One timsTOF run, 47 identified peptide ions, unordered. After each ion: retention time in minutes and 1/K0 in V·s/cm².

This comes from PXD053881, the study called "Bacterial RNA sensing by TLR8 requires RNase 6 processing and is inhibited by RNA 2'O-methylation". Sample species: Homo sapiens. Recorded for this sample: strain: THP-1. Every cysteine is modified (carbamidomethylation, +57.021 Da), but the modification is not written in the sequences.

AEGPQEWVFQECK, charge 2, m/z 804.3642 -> 1/K0 1.008, RT 59.7 min
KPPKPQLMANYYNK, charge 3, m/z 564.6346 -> 1/K0 0.839, RT 23.0 min
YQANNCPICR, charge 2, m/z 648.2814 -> 1/K0 0.908, RT 12.7 min
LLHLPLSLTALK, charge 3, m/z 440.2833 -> 1/K0 0.744, RT 76.6 min
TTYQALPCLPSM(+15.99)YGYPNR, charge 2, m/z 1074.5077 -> 1/K0 1.190, RT 67.9 min
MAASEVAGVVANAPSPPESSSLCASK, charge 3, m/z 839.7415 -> 1/K0 0.972, RT 58.7 min
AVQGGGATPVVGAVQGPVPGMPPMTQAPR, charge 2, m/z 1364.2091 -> 1/K0 1.339, RT 71.6 min
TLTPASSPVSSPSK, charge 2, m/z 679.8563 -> 1/K0 0.963, RT 23.4 min
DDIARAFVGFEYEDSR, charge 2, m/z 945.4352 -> 1/K0 1.126, RT 51.6 min
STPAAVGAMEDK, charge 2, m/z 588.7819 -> 1/K0 0.878, RT 19.5 min
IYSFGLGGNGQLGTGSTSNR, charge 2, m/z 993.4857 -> 1/K0 1.131, RT 62.0 min
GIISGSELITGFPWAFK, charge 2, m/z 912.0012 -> 1/K0 1.115, RT 91.0 min
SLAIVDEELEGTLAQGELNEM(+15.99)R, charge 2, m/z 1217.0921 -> 1/K0 1.268, RT 82.9 min
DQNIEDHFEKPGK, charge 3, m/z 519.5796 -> 1/K0 0.806, RT 20.2 min
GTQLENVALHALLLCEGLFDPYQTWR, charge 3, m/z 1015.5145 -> 1/K0 1.048, RT 94.1 min
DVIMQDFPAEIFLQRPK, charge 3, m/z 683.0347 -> 1/K0 0.937, RT 86.6 min
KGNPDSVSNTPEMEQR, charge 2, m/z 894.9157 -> 1/K0 1.026, RT 11.9 min
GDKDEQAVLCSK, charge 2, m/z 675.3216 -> 1/K0 0.956, RT 10.2 min
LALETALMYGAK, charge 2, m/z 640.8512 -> 1/K0 0.956, RT 69.1 min
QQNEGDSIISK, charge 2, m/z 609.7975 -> 1/K0 0.902, RT 13.4 min
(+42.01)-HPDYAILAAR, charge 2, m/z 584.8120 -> 1/K0 0.934, RT 39.0 min
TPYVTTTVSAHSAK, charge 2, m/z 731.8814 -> 1/K0 1.055, RT 16.7 min
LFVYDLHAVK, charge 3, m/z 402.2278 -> 1/K0 0.758, RT 52.3 min
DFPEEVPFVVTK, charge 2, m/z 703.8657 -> 1/K0 0.948, RT 76.9 min
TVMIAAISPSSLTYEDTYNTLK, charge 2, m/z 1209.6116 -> 1/K0 1.273, RT 81.4 min
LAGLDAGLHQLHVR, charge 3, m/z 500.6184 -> 1/K0 0.817, RT 49.3 min
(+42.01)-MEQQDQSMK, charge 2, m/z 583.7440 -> 1/K0 0.902, RT 18.3 min
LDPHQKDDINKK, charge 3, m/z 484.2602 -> 1/K0 0.753, RT 2.9 min
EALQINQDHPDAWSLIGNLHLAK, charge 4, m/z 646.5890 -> 1/K0 0.917, RT 80.6 min
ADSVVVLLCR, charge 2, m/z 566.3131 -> 1/K0 0.866, RT 58.7 min
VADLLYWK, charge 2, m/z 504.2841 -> 1/K0 0.824, RT 65.4 min
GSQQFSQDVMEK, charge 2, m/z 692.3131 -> 1/K0 0.965, RT 26.4 min
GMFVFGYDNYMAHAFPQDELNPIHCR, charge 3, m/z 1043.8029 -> 1/K0 1.115, RT 83.6 min
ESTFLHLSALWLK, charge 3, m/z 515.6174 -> 1/K0 0.841, RT 83.5 min
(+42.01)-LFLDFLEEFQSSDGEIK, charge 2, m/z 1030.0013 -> 1/K0 1.174, RT 95.5 min
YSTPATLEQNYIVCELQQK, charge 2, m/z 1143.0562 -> 1/K0 1.229, RT 75.6 min
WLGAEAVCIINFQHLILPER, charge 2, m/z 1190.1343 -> 1/K0 1.388, RT 90.1 min
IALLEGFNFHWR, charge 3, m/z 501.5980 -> 1/K0 0.802, RT 83.6 min
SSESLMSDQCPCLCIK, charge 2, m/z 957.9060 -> 1/K0 1.110, RT 58.3 min
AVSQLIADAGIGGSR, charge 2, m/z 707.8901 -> 1/K0 0.982, RT 58.8 min
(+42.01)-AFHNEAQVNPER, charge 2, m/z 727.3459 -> 1/K0 0.975, RT 20.2 min
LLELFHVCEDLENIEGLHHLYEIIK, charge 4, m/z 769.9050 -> 1/K0 1.020, RT 89.2 min
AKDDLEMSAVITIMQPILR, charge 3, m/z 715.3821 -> 1/K0 0.872, RT 89.3 min
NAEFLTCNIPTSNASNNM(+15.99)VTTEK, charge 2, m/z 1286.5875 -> 1/K0 1.284, RT 55.5 min
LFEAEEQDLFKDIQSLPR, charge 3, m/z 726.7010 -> 1/K0 0.882, RT 86.8 min
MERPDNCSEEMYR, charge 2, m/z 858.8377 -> 1/K0 1.055, RT 17.8 min
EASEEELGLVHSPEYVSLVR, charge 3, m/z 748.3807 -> 1/K0 0.907, RT 69.3 min